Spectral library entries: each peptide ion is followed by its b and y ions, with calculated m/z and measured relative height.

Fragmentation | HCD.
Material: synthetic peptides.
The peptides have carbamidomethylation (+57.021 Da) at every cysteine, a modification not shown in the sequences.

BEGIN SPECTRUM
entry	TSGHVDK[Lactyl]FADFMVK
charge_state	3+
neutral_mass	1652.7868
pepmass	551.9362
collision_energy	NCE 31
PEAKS
147.113: 75 (y1)
189.087: 23 (b2)
246.108: 1 (b3)
246.181: 69 (y2)
262.649: 2 (y4++)
299.135: 6 (b6++)
320.162: 2 (y5++)
377.222: 28 (y3)
383.167: 16 (b4)
399.193: 45 (b7++)
429.215: 8 (y7++)
472.727: 1 (b8++)
482.236: 21 (b5)
508.246: 8 (b9++)
524.290: 47 (y4)
529.273: 3 (y8++)
565.759: 1 (b10++)
597.263: 33 (b6)
639.317: 67 (y5)
704.850: 5 (y11++)
710.354: 100 (y6)
733.361: 13 (y12++)
754.348: 3 (b13++)
776.877: 11 (y13++)
797.379: 64 (b7)
857.423: 49 (y7)
944.447: 8 (b8)
1015.484: 1 (b9)
1057.539: 4 (y8)
1130.511: 4 (b10)
1172.566: 12 (y9)
1271.634: 12 (y10)
1277.580: 1 (b11)
1408.620: 1 (b12)
END SPECTRUM

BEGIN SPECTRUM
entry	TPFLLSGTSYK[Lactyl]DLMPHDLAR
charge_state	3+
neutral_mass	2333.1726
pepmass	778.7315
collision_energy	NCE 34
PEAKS
175.119: 10 (y1)
199.108: 10 (b2)
246.156: 4 (y2)
306.167: 7 (y5++)
346.176: 26 (b3)
354.693: 13 (y6++)
359.240: 14 (y3)
420.213: 1 (y7++)
459.260: 16 (b4)
474.267: 10 (y4)
534.269: 2 (y9++)
572.344: 5 (b5)
611.326: 7 (y5)
634.327: 3 (y10++)
634.332: 3 (b11++)
659.376: 2 (b6)
708.379: 100 (y6)
715.858: 2 (y11++)
716.398: 1 (b7)
748.388: 1 (b13++)
759.375: 3 (y12++)
809.898: 2 (y13++)
817.445: 2 (b8)
838.409: 2 (y14++)
839.419: 28 (y7)
881.925: 5 (y15++)
904.477: 2 (b9)
938.467: 3 (y16++)
952.503: 19 (y8)
995.009: 1 (y17++)
1067.530: 34 (y9)
1067.541: 34 (b10)
1068.543: 17 (y18++)
1267.646: 18 (y10)
1267.657: 18 (b11)
1382.684: 4 (b12)
1430.710: 6 (y11)
1517.742: 6 (y12)
1618.789: 1 (y13)
1675.811: 1 (y14)
1762.843: 2 (y15)
END SPECTRUM

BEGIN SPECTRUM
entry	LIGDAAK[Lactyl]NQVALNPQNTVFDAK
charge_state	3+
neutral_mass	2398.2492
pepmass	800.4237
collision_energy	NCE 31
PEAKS
147.113: 20 (y1)
218.150: 31 (y2)
227.175: 43 (b2)
284.197: 4 (b3)
333.177: 14 (y3)
340.684: 1 (y6++)
371.211: 9 (b7++)
399.224: 6 (b4)
461.735: 2 (y8++)
470.261: 6 (b5)
480.245: 25 (y4)
492.261: 31 (b9++)
510.261: 68 (y9++)
541.298: 15 (b6)
541.796: 16 (b10++)
567.283: 8 (y10++)
577.314: 10 (b11++)
579.314: 16 (y5)
659.344: 3 (y12++)
680.361: 16 (y6)
741.414: 20 (b7)
794.404: 41 (y7)
855.457: 10 (b8)
922.463: 8 (y8)
965.505: 5 (y17++)
983.516: 31 (b9)
1001.024: 1 (y18++)
1019.516: 100 (y9)
1082.584: 8 (b10)
1091.561: 1 (b20++)
1133.559: 23 (y10)
1143.590: 1 (y21++)
1153.621: 13 (b11)
1246.643: 8 (y11)
1266.705: 3 (b12)
1317.680: 11 (y12)
1380.748: 1 (b13)
1416.748: 2 (y13)
1605.859: 1 (b15)
END SPECTRUM

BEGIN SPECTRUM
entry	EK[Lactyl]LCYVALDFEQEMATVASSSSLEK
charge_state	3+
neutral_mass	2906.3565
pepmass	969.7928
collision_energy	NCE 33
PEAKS
147.113: 25 (y1)
276.155: 24 (y2)
330.166: 22 (b2)
383.676: 18 (b5++)
389.239: 17 (y3)
443.250: 8 (b3)
454.240: 7 (y9++)
468.728: 7 (b7++)
476.271: 31 (y4)
563.304: 32 (y5)
650.336: 40 (y6)
737.368: 72 (y7)
808.405: 100 (y8)
865.412: 100 (b6)
936.450: 62 (b7)
END SPECTRUM

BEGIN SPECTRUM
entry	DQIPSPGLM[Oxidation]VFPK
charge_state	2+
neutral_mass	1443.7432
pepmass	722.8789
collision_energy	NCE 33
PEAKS
147.113: 5 (y1)
244.093: 100 (b2)
244.166: 9 (y2)
357.177: 6 (b3)
391.234: 3 (y3)
452.752: 21 (y8++)
490.302: 3 (y4)
544.794: 4 (y10++)
637.338: 2 (y5)
807.443: 2 (y7)
904.496: 19 (y8)
991.528: 5 (y9)
1088.581: 47 (y10)
1201.665: 3 (y11)
END SPECTRUM

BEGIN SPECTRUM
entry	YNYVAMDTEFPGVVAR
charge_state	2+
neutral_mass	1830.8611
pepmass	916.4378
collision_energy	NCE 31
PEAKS
175.119: 21 (y1)
246.156: 9 (y2)
278.114: 100 (b2)
345.224: 9 (y3)
441.177: 41 (b3)
501.314: 4 (y5)
598.367: 22 (y6)
611.282: 5 (b5)
745.436: 17 (y7)
857.350: 1 (b7)
874.478: 6 (y8)
958.398: 1 (b8)
975.526: 21 (y9)
1090.553: 27 (y10)
1221.593: 34 (y11)
1292.630: 47 (y12)
1388.583: 1 (b12)
1391.699: 15 (y13)
1554.762: 1 (y14)
END SPECTRUM

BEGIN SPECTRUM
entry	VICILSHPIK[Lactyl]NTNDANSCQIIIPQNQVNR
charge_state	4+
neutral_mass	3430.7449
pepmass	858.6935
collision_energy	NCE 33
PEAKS
175.119: 17 (y1)
213.160: 13 (b2)
388.230: 5 (y3)
428.225: 24 (y7++)
516.289: 4 (y4)
630.332: 12 (y5)
855.443: 100 (y7)
968.527: 26 (y8)
1081.611: 29 (y9)
1194.695: 6 (y10)
END SPECTRUM

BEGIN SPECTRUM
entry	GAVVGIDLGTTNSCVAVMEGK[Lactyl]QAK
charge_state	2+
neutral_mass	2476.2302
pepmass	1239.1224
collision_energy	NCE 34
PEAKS
129.066: 2 (b2)
147.113: 7 (y1)
218.150: 11 (y2)
228.134: 75 (b3)
327.203: 19 (b4)
346.208: 19 (y3)
384.224: 36 (b5)
497.308: 9 (b6)
546.325: 15 (y4)
603.346: 72 (y5)
612.335: 10 (b7)
725.419: 5 (b8)
732.389: 45 (y6)
782.441: 3 (b9)
863.429: 100 (y7)
962.498: 46 (y8)
1033.535: 74 (y9)
1132.603: 25 (y10)
1752.825: 13 (y16)
END SPECTRUM

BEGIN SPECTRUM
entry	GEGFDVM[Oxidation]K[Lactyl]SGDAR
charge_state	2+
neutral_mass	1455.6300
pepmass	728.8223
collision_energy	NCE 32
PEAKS
175.119: 43 (y1)
187.071: 40 (b2)
244.093: 34 (b3)
246.156: 100 (y2)
353.180: 1 (y6++)
391.161: 2 (b4)
418.204: 16 (y4)
426.698: 13 (y7++)
476.232: 4 (y8++)
505.237: 67 (y5)
605.257: 5 (b6)
606.248: 8 (b11++)
607.280: 7 (y10++)
705.353: 67 (y6)
852.388: 67 (y7)
951.456: 29 (y8)
1066.483: 29 (y9)
1213.552: 1 (y10)
1270.573: 10 (y11)
END SPECTRUM

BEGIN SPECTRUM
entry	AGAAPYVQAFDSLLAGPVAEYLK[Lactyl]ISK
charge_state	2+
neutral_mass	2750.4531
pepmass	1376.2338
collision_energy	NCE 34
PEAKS
129.066: 8 (b2)
136.074: 27 (immonium Y)
147.113: 21 (y1)
200.103: 60 (b3)
234.145: 38 (y2)
271.140: 33 (b4)
347.229: 34 (y3)
368.193: 16 (b5)
531.256: 27 (b6)
547.345: 76 (y4)
630.325: 58 (b7)
660.429: 46 (y5)
758.383: 34 (b8)
823.492: 49 (y6)
829.420: 26 (b9)
952.535: 26 (y7)
976.489: 12 (b10)
1023.572: 43 (y8)
1091.516: 4 (b11)
1178.548: 5 (b12)
1219.693: 48 (y10)
1276.686: 100 (y23++)
1276.715: 100 (y11)
1291.632: 4 (b13)
1347.752: 71 (y12)
1404.716: 4 (b14)
1460.836: 44 (y13)
1475.753: 5 (b15)
1573.920: 11 (y14)
1660.952: 18 (y15)
1775.979: 14 (y16)
1923.047: 13 (y17)
1994.084: 7 (y18)
END SPECTRUM

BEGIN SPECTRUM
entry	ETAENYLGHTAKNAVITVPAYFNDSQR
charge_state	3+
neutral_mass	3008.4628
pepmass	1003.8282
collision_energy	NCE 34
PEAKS
175.119: 3 (y1)
303.178: 1 (y2)
390.210: 11 (y3)
505.237: 2 (y4)
549.254: 5 (y9++)
619.279: 3 (y5)
708.284: 2 (b6)
766.348: 6 (y6)
929.411: 8 (y7)
1000.448: 5 (y8)
1097.501: 100 (y9)
1196.569: 5 (y10)
1297.617: 15 (y11)
END SPECTRUM